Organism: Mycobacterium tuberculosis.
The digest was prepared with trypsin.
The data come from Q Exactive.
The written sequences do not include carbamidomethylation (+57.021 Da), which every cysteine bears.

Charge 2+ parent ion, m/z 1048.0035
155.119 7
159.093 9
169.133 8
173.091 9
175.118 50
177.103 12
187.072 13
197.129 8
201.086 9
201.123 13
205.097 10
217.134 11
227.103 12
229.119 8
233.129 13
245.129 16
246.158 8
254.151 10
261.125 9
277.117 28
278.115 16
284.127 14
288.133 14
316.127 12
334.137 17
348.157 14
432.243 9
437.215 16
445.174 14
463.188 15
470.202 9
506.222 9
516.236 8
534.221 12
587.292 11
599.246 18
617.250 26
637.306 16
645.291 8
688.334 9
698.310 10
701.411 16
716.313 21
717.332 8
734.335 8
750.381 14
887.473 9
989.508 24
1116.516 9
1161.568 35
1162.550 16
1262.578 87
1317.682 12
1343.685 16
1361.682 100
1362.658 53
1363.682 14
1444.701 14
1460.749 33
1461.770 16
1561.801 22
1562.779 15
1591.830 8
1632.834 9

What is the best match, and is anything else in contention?
EGFEATVVTDGPAALAEFDR
Chance of being right: 99%

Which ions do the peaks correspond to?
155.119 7 unknown
159.093 9 unknown
169.133 8 unknown
173.091 9 internal-AT
175.118 50 y1
177.103 12 internal-GF-CO
187.072 13 b2
197.129 8 unknown
201.086 9 internal-EA
201.123 13 internal-TV
205.097 10 internal-GF
217.134 11 unknown
227.103 12 unknown
229.119 8 unknown
233.129 13 unknown
245.129 16 unknown
246.158 8 unknown
254.151 10 unknown
261.125 9 unknown
277.117 28 internal-FE
278.115 16 unknown
284.127 14 unknown
288.133 14 unknown
316.127 12 b3-H2O
334.137 17 b3
348.157 14 internal-FEA
432.243 9 unknown
437.215 16 y3
445.174 14 b4-H2O
463.188 15 b4
470.202 9 unknown
506.222 9 a5
516.236 8 unknown
534.221 12 b5
587.292 11 unknown
599.246 18 unknown
617.250 26 b6-H2O
637.306 16 y5
645.291 8 unknown
688.334 9 unknown
698.310 10 unknown
701.411 16 unknown
716.313 21 b7-H2O
717.332 8 unknown
734.335 8 b7
750.381 14 y6
887.473 9 unknown
989.508 24 y9
1116.516 9 unknown
1161.568 35 y11
1162.550 16 unknown
1262.578 87 y12
1317.682 12 unknown
1343.685 16 y13-H2O
1361.682 100 y13
1362.658 53 unknown
1363.682 14 unknown
1444.701 14 unknown
1460.749 33 y14
1461.770 16 unknown
1561.801 22 y15
1562.779 15 unknown
1591.830 8 unknown
1632.834 9 y16

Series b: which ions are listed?
b2, b3, b4, b5 and b7.

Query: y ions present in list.
y1, y3, y5, y6, y9, y11, y12, y13, y14, y15 and y16.